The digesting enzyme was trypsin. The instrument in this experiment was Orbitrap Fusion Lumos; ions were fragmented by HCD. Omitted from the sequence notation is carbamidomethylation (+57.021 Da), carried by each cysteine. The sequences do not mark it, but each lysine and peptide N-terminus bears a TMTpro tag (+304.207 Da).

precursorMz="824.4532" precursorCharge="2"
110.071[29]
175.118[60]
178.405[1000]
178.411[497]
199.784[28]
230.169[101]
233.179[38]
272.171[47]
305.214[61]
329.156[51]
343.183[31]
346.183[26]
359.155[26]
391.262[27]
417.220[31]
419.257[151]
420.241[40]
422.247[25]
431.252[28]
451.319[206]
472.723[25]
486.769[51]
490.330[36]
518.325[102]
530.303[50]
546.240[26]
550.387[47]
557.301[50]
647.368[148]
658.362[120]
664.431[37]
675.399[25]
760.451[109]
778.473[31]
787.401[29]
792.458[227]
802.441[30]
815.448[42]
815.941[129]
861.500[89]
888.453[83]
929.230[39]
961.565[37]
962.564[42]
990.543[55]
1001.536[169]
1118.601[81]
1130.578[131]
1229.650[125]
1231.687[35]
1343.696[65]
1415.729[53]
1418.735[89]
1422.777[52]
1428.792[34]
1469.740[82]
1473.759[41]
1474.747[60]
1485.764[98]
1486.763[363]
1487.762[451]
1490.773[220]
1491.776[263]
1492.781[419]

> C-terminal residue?
Arginine, written R.

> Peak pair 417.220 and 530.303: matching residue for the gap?
Taking the difference yields 113.083, in agreement with leucine or isoleucine (L/I), residue mass 113.084.

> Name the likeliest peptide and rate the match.
#1 NVEITEQLANGR: very strong

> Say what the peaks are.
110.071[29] unknown
175.118[60] y1
178.405[1000] unknown
178.411[497] unknown
199.784[28] unknown
230.169[101] unknown
233.179[38] unknown
272.171[47] unknown
305.214[61] tag ion
329.156[51] y3-NH3
343.183[31] unknown
346.183[26] y3
359.155[26] int TEQ
391.262[27] a1
417.220[31] y4
419.257[151] b1
420.241[40] unknown
422.247[25] unknown
431.252[28] unknown
451.319[206] unknown
472.723[25] unknown
486.769[51] unknown
490.330[36] a2
518.325[102] b2
530.303[50] y5
546.240[26] unknown
550.387[47] unknown
557.301[50] unknown
647.368[148] b3
658.362[120] y6
664.431[37] unknown
675.399[25] unknown
760.451[109] b4
778.473[31] unknown
787.401[29] y7
792.458[227] unknown
802.441[30] unknown
815.448[42] precursor-H2O++
815.941[129] precursor-NH3++
861.500[89] b5
888.453[83] y8
929.230[39] unknown
961.565[37] unknown
962.564[42] unknown
990.543[55] b6
1001.536[169] y9
1118.601[81] b7
1130.578[131] y10
1229.650[125] y11
1231.687[35] b8
1343.696[65] unknown
1415.729[53] unknown
1418.735[89] unknown
1422.777[52] unknown
1428.792[34] unknown
1469.740[82] unknown
1473.759[41] unknown
1474.747[60] unknown
1485.764[98] unknown
1486.763[363] unknown
1487.762[451] unknown
1490.773[220] unknown
1491.776[263] unknown
1492.781[419] unknown

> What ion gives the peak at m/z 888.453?
The peak at m/z 888.453 belongs to y8, i.e. the last 8 residues (TEQLANGR), charge 1+.